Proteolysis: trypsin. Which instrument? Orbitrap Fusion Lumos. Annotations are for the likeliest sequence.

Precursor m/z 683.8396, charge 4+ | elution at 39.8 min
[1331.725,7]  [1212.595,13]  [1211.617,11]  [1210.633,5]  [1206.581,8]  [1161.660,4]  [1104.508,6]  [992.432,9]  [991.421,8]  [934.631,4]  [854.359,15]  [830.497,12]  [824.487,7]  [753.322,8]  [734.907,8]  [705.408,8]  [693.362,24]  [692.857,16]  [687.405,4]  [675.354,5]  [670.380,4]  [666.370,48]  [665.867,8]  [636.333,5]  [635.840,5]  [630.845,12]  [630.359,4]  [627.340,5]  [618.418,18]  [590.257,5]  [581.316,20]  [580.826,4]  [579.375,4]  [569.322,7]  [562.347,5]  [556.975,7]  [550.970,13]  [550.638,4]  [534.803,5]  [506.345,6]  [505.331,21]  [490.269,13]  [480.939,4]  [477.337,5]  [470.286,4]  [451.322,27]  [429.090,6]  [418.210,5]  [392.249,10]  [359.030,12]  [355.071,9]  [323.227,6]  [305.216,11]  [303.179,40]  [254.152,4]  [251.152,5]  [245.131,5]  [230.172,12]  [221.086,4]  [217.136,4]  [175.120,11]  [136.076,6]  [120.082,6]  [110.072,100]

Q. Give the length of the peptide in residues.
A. Peptide length = 21 residues.

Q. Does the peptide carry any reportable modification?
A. Reportable modification: yes; a TMTpro tag on the N-terminus.

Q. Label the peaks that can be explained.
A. 175.120 (y1 +R), 303.179 (y2 +Q), 418.210 (y3 +D), 590.257 (y5 +GD), 753.322 (y6 +Y), 854.359 (y7 +T), 991.421 (y8 +H), 1104.508 (y9 +L), 392.249 (b1 +[TMTpro]-S), 505.331 (b2 +L), 618.418 (b3 +L), 830.497 (b5 +PD), 534.803 (b7²⁺ +HT), 635.840 (b9²⁺ +SD), 692.857 (b10²⁺ +N), 569.322 (b8-H2O²⁺), 1206.581 (b19-H2O²⁺), 477.337 (a2), 217.136 (int. PF-CO), 245.131 (int. PF), 251.152 (int. LH), 110.072 (H immonium), 120.082 (F immonium), 136.076 (Y immonium), 305.216 (tag ion), 693.362 (b10²⁺ iso1), 992.432 (y8 iso1)

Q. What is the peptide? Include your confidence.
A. [TMTpro]-SLLPDHTSDNPFLHTYGDDQR, almost certain, 99%

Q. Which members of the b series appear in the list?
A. b1, b2, b3, b5, b7, b9 and b10.

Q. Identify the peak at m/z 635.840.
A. You are looking at b9²⁺ at m/z 635.840, which corresponds to the first 9 residues (SLLPDHTSD), charge 2+.

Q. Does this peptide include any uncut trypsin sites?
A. Zero.